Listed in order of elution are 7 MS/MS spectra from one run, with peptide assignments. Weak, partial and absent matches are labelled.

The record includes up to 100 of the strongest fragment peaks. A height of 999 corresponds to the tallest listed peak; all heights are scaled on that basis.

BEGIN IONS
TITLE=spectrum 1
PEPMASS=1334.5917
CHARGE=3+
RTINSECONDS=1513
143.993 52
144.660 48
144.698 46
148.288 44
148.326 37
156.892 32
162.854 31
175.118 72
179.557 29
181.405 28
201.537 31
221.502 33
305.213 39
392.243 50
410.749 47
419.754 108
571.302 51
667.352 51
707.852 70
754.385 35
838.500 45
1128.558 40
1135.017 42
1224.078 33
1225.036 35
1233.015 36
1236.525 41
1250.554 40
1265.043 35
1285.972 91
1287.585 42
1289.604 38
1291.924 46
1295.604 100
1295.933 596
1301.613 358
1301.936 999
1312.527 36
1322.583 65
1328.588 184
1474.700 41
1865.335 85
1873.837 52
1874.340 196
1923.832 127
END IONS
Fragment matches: 175.118 y1 +R, 838.500 y5, 419.754 y5++, 571.302 y8++ +STD, 707.852 y11++ +GSE, 392.243 b1 +(tmtpro)-S, 667.352 b4 +SST, 754.385 b5 +S, 1128.558 b9, 1474.700 b13, 410.749 y5-H2O++, 1250.554 y22-H3PO4++, 1301.613 p-H3PO4+++, 1328.588 p-NH3+++, 305.213 tag ion
Best candidate: (tmtpro)-SSSTSSSTVTSSAGSEQQNQSSS(ph)GSESTDK(tmtpro)GSSR picked at isotope +1
Est. probability: 20%
Could also be: (tmtpro)-SSSTSSSTVTSSAGSEQQNQS(ph)SSGSESTDK(tmtpro)GSSR picked at isotope +1 - 15%; (tmtpro)-SSSTSSSTVTSSAGS(ph)EQQNQSSSGSESTDK(tmtpro)GSSR picked at isotope +1 - 15%; (tmtpro)-SSSTSSSTVTSSAGSEQQNQSS(ph)SGSESTDK(tmtpro)GSSR picked at isotope +1 - 15%
Same sequence; the site is what is uncertain.

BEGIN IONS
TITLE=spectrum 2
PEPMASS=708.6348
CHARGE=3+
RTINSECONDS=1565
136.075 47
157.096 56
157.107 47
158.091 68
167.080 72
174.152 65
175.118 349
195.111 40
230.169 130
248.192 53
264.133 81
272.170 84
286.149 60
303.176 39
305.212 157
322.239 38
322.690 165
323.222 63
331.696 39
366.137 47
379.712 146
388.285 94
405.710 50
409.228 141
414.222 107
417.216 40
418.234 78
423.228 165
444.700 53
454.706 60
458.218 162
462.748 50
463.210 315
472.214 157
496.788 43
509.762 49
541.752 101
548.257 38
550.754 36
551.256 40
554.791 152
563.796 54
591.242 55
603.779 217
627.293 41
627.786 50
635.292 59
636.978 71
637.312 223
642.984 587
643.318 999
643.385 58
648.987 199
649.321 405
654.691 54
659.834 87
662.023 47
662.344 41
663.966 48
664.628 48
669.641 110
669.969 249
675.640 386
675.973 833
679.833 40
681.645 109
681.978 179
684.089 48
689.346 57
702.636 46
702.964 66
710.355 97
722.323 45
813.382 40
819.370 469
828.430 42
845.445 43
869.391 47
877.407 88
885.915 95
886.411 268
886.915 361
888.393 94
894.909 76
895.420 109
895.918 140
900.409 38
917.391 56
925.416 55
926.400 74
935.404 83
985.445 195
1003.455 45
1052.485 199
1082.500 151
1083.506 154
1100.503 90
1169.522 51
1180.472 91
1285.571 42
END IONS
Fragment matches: 175.118 y1 +R, 303.176 y2 +Q, 417.216 y3 +N, 548.257 y4 +M, 635.292 y5 +S, 722.323 y6 +S, 819.370 y7 +P, 1180.472 y10 +PPS(ph), 472.214 b5++, 157.107 y1-H2O, 158.091 y1-NH3, 286.149 y2-NH3, 888.393 y8-H3PO4, 444.700 y8-H3PO4++, 985.445 y9-H3PO4, 1082.500 y10-H3PO4, 541.752 y10-H3PO4++, 1169.522 y11-H3PO4, 322.690 b3-H3PO4++, 379.712 b4-H3PO4++, 845.445 b5-H3PO4, 925.416 b5-H2O, 926.400 b5-NH3, 423.228 b5-H3PO4++, 463.210 b5-H2O++, 603.779 b8-H3PO4++, 675.640 p-H3PO4+++, 702.636 p-NH3+++, 305.212 tag ion, 675.973 p-H3PO4+++ M+1, 702.964 p-NH3+++ M+1, 1083.506 y10-H3PO4 M+1
Best candidate: (tmtpro)-RNS(ph)NSPPS(ph)PSSMNQR picked at isotope +1
Est. probability: 98%
Could also be: n/a
Monoisotopic mass: 2121.8989 Da
Bonds covered: 8 of 14
From protein: Interferon regulatory factor 2-binding protein 2 (IRF2BP2, Q7Z5L9)
Organism: Homo sapiens

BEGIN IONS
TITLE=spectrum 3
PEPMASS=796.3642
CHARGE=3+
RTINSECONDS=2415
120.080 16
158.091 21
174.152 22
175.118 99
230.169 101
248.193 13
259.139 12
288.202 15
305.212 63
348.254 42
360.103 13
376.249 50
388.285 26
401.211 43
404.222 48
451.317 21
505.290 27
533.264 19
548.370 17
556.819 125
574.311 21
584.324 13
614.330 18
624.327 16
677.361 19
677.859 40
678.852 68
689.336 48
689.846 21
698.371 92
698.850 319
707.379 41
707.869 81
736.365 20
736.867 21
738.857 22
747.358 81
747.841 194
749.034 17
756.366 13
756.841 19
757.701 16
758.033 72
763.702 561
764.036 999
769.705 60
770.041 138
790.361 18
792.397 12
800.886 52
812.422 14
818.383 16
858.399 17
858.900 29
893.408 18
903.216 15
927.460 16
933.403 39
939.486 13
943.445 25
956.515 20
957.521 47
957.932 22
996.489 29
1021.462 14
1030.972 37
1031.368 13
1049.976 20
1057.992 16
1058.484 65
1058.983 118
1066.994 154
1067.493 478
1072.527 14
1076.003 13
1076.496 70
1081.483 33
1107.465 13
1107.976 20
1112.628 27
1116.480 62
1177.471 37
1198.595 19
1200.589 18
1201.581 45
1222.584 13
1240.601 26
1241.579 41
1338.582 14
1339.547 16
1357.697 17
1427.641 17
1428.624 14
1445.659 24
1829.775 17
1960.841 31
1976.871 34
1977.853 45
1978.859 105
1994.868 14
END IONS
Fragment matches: 175.118 y1 +R, 404.222 y3 +QT, 533.264 y4 +E, 1112.628 y6 +FK(tmtpro), 556.819 y6++, 614.330 y7++ +D, 678.852 y8++ +E, 736.365 y9++ +D, 800.886 y10++ +E, 858.399 y11++ +D, 376.249 b1 +(tmtpro)-A, 505.290 b2 +E, 158.091 y1-NH3, 259.139 y2-NH3, 574.311 b3-H3PO4, 689.336 b4-H3PO4, 818.383 b5-H3PO4, 933.403 b6-H3PO4, 1177.471 b8-H3PO4, 943.445 b11-H3PO4++, 1057.992 b13-H3PO4++, 348.254 a1, 763.702 p-H3PO4+++, 790.361 p-H2O+++, 360.103 DED internal, 120.080 Imm-F, 305.212 tag ion, 736.867 y9++ M+1, 764.036 p-H3PO4+++ M+1, 858.900 y11++ M+1
Best candidate: (tmtpro)-AES(ph)DEDEDFK(tmtpro)EQTR
Est. probability: 99%
Could also be: n/a
Monoisotopic mass: 2386.0823 Da
Bonds covered: 11 of 13
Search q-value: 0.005

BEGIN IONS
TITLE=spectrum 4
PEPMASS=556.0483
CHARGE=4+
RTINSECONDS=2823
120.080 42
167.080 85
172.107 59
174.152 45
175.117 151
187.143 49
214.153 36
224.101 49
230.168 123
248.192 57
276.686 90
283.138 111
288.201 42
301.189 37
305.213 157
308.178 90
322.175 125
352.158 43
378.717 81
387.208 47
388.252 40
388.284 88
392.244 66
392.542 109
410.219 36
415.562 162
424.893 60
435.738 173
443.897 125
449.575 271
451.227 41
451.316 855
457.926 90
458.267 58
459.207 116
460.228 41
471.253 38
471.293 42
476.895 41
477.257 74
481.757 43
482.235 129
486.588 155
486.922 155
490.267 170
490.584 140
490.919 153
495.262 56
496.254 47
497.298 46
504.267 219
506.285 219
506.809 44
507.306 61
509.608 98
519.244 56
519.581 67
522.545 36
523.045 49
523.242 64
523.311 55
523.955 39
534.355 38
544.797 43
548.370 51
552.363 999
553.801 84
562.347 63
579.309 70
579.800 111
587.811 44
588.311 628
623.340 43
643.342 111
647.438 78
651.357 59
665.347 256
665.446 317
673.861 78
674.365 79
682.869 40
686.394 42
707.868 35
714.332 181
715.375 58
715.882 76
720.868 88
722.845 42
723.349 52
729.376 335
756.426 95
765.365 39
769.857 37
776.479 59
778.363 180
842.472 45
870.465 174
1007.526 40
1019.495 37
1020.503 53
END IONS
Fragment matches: 451.316 y1 +K(tmtpro), 552.363 y2 +T, 276.686 y2++, 665.446 y3 +L, 392.244 b1 +(tmtpro)-S, 506.285 b2 +N, 643.342 b3 +H, 322.175 b3++, 756.426 b4 +L, 378.717 b4++, 870.465 b5 +N, 435.738 b5++, 1007.526 b6 +H, 504.267 b6++, 553.801 b7++ +V, 714.332 b10++ +S(ph)PG, 778.363 b11++ +Q, 519.244 b11+++, 534.355 y2-H2O, 647.438 y3-H2O, 776.479 y4-NH3, 388.252 y4-H2O++, 495.262 b6-H2O++, 544.797 b7-H2O++, 588.311 b8-H3PO4++, 665.347 b10-H3PO4++, 729.376 b11-H3PO4++, 769.857 b11-NH3++, 842.472 a5, 283.138 PGQ internal, 305.213 tag ion, 519.581 b11+++ M+1
Best candidate: (tmtpro)-SNHLNHVS(ph)PGQLTK(tmtpro) picked at isotope +1
Est. probability: 99%
Could also be: n/a
Monoisotopic mass: 2219.1709 Da
Bonds covered: 11 of 13
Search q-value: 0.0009

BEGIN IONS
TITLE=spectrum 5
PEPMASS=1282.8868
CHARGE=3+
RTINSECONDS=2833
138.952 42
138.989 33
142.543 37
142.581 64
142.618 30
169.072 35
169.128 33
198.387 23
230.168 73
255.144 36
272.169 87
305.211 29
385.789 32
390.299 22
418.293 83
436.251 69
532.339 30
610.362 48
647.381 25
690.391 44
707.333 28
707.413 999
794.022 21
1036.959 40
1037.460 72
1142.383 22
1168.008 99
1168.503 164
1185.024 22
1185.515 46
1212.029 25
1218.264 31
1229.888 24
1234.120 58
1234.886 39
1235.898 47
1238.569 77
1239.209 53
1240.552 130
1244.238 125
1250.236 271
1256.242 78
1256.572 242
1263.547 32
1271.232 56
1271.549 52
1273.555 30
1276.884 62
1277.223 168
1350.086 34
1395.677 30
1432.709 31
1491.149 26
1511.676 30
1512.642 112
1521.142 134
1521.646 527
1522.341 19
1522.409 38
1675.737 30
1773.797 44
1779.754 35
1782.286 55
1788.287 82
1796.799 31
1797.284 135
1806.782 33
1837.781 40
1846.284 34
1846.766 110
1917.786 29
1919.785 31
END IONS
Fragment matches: 272.169 y2 +PR, 610.362 y5 +PLQ, 707.413 y6 +P, 1511.676 y14, 418.293 b1 +(tmtpro)-L, 532.339 b2 +N, 1036.959 b17++, 1168.008 b19++ +FD, 255.144 y2-NH3, 690.391 y6-NH3, 1521.646 y29-H3PO4++, 1238.569 b10-NH3, 1521.142 b27-H3PO4++, 390.299 a1, 1276.884 p-NH3+++, 436.251 PPLQ internal, 305.211 tag ion, 1037.460 b17++ M+1, 1168.503 b19++ M+1, 1277.223 p-NH3+++ M+1
Best candidate: (tmtpro)-LNSSSSSSSNSSNEREDFDSTSSSSST(ph)PPLQPR picked at isotope +1
Est. probability: 25%
Could also be: (tmtpro)-LNSSSSSSSN(deam)SSNEREDFDS(ph)TSSSSSTPPLQPR - 15%; (tmtpro)-LNSSSSSSSNSSNEREDFDSTSS(ph)SSSTPPLQPR picked at isotope +1 - 10%; (tmtpro)-LNSSSSSSSNSSNEREDFDSTSSSS(ph)STPPLQPR picked at isotope +1 - 10%

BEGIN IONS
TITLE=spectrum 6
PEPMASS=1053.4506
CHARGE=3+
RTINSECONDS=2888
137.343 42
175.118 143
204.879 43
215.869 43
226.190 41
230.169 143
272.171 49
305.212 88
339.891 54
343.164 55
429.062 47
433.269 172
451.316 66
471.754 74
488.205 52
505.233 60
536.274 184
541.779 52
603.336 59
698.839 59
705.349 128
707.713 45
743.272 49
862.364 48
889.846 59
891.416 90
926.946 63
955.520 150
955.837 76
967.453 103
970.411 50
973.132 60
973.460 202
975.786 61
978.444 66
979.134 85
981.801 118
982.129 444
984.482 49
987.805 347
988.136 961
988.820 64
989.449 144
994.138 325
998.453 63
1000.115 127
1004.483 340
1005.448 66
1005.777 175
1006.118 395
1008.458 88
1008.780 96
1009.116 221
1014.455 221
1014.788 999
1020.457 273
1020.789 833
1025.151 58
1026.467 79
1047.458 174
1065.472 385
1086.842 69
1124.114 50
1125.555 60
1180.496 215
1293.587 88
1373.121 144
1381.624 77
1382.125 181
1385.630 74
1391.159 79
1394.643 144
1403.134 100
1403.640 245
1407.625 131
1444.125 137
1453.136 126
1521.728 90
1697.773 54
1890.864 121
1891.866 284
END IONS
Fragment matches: 175.118 y1 +R, 505.233 y5, 705.349 y7 +TV, 891.416 y9 +GE, 978.444 y10 +S, 1065.472 y11 +S, 1180.496 y12 +D, 1293.587 y13 +I, 1407.625 y14 +N, 1890.864 y19, 433.269 b1 +(tmtpro)-Q, 488.205 y5-NH3, 603.336 b3-H3PO4, 1020.457 p-H3PO4+++, 1047.458 p-NH3+++, 305.212 tag ion, 1020.789 p-H3PO4+++ M+1, 1891.866 y19 M+1
Best candidate: (tmtpro)-QTS(ph)NRS(ph)EPSGEINIDSSGETVGSGER picked at isotope +1
Est. probability: 50%
Could also be: (tmtpro)-QT(ph)SNRS(ph)EPSGEINIDSSGETVGSGER picked at isotope +1 - 15%; (tmtpro)-QTS(ph)NRSEPS(ph)GEINIDSSGETVGSGER picked at isotope +1 - 5%; (tmtpro)-QTSNRS(ph)EPS(ph)GEINIDSSGETVGSGER picked at isotope +1 - 5%
Same sequence; the site is what is uncertain.

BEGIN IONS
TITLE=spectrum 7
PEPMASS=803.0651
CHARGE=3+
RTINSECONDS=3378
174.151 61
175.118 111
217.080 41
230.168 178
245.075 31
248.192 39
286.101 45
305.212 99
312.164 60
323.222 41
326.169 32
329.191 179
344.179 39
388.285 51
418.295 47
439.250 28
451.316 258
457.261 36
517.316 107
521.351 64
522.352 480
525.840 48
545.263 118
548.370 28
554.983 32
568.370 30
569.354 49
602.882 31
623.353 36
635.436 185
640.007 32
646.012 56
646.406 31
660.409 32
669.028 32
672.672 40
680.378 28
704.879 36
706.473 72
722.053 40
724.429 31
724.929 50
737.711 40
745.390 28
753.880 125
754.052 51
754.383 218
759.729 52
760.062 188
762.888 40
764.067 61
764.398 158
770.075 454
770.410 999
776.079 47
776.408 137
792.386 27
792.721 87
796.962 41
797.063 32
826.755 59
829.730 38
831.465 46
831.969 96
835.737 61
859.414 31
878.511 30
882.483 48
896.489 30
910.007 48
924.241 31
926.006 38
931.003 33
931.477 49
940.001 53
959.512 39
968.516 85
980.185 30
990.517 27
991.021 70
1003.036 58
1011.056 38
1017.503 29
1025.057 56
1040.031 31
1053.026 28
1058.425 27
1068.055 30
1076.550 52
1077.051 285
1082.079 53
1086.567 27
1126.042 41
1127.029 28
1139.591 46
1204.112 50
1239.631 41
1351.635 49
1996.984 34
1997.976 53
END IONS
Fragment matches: 175.118 y1 +R, 329.191 y3 +PG, 545.263 y5 +SE, 418.295 b1 +(tmtpro)-L, 525.840 b4++ +K(tmtpro)AE, 569.354 b5++ +S, 931.477 b11++, 312.164 y3-NH3, 1058.425 y10-H3PO4, 660.409 b7-H3PO4++, 724.929 b8-H3PO4++, 882.483 b11-H3PO4++, 990.517 b13-H3PO4++, 770.075 p-H3PO4+++, 797.063 p-NH3+++, 305.212 tag ion, 770.410 p-H3PO4+++ M+1, 991.021 b13-H3PO4++ M+1
Best candidate: (tmtpro)-LK(tmtpro)AESIS(ph)EEADSEPGR picked at isotope +1
Est. probability: 95%
Could also be: n/a
Monoisotopic mass: 2405.1972 Da
Bonds covered: 6 of 15
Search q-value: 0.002
From protein: Bromodomain and WD repeat-containing protein 1 (BRWD1, Q9NSI6)
Organism: Homo sapiens

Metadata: Organisms in this study: Homo sapiens and Bos taurus. Sample conditions: strain: Expi293; material: cell line tryptic peptides; treatment: pooled quench conditions; extract: phosphopeptide enriched (Zr IMAC); pooled channels: Tris, hydroxylamine, methylamine quench. Digestion enzyme: trypsin. Fragmentation was carried out by HCD, with Orbitrap Ascend as the instrument.